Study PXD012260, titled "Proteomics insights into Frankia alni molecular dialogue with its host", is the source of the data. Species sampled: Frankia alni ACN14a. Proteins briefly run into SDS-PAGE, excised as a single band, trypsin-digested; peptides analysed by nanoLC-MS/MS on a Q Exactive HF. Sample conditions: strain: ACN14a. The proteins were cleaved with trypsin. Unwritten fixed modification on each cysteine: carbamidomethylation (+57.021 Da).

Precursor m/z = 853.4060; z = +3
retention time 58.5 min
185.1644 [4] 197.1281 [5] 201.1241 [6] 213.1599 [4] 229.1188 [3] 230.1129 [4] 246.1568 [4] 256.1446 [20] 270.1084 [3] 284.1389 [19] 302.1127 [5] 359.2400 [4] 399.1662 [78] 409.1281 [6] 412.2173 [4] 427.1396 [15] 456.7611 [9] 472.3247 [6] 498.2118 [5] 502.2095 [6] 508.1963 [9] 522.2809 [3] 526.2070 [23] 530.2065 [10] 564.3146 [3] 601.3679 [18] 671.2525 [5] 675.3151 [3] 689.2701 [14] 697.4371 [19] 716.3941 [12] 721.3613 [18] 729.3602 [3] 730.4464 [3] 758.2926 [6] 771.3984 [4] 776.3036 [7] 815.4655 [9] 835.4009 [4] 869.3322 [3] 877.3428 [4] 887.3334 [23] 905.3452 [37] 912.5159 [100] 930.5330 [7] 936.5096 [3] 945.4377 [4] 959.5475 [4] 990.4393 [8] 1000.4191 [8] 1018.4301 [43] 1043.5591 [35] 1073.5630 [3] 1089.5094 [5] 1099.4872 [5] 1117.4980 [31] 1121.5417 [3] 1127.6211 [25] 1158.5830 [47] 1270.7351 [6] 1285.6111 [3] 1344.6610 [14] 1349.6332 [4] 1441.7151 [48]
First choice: ECHVYSEIVPWDMPVDEILAR 0.99
Modified residues: only the fixed ones | Calculated monoisotopic mass: 2557.1981 Da | Precursor error: -0.8 ppm | Matched intensity: 84% | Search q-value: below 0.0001 | From protein: GMP synthase [glutamine-hydrolyzing] (guaA, Q0RRK6) | Location: 68-88 | Organism: Frankia alni | Observed mass: 2557.196 Da | Residues the ladder does not order: E1-H3, A20-R21
Fragment assignments: 246.1568 y2, 359.2400 y3, 472.3247 y4, 601.3679 y5, 716.3941 y6, 815.4655 y7, 912.5159 y8, 456.7611 y8++, 1043.5591 y9, 522.2809 y9++, 1158.5830 y10, 1344.6610 y11, 1441.7151 y12, 721.3613 y12++, 427.1396 b3, 526.2070 b4, 689.2701 b5, 776.3036 b6, 905.3452 b7, 1018.4301 b8, 1117.4980 b9, 409.1281 b3-H2O, 508.1963 b4-H2O, 758.2926 b6-H2O, 887.3334 b7-H2O, 1000.4191 b8-H2O, 1099.4872 b9-H2O, 498.2118 a4, 990.4393 a8, 1089.5094 a9, 185.1644 IV-CO internal, 197.1281 VP internal, 213.1599 IV internal, 256.1446 PW-CO internal, 284.1389 PW internal, 302.1127 WD internal, 399.1662 PWD internal, 530.2065 PWDM internal